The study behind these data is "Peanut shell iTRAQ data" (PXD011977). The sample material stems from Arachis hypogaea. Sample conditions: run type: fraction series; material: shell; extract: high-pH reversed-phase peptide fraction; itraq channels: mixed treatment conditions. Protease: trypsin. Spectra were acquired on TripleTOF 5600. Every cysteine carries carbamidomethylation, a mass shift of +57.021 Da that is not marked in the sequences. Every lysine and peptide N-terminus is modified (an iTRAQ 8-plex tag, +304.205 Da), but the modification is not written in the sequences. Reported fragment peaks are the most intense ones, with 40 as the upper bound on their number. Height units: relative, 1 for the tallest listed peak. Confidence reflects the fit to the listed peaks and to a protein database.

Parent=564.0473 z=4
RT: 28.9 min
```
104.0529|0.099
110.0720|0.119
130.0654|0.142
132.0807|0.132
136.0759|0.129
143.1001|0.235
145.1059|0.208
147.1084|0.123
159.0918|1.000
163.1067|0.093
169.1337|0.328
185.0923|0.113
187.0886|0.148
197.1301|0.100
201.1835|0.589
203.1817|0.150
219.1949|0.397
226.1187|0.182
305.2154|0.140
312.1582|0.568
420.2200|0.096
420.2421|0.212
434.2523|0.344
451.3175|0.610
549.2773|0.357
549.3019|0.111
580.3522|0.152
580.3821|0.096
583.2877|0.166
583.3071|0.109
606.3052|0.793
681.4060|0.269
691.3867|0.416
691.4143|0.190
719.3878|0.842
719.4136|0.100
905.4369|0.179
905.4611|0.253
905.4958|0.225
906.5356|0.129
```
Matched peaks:
104.0529,imm. M
159.0918,imm. W
226.1187,internal-PQ
434.2523,b1
451.3175,y1
549.2773,b2
580.3522,y2
606.3052,b3
681.4060,y3
691.3867,a4
719.3878,b4
905.4611,b5
906.5356,y5
Possible peptides:
1. EDGLWMPVDPQTEK - firm, 99%
PTMs: only the fixed ones; Chemical formula: C86[13C]14H157N23[15N]2O31S; Calculated monoisotopic mass: 2252.1608 Da; Mass error: -0.3 ppm; Share of listed intensity explained: 51%; Cleavages seen: 9 of 13; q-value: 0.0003; Observed mass: 2252.160 Da; Residues whose order the peaks leave open: M6-D9, P10-Q11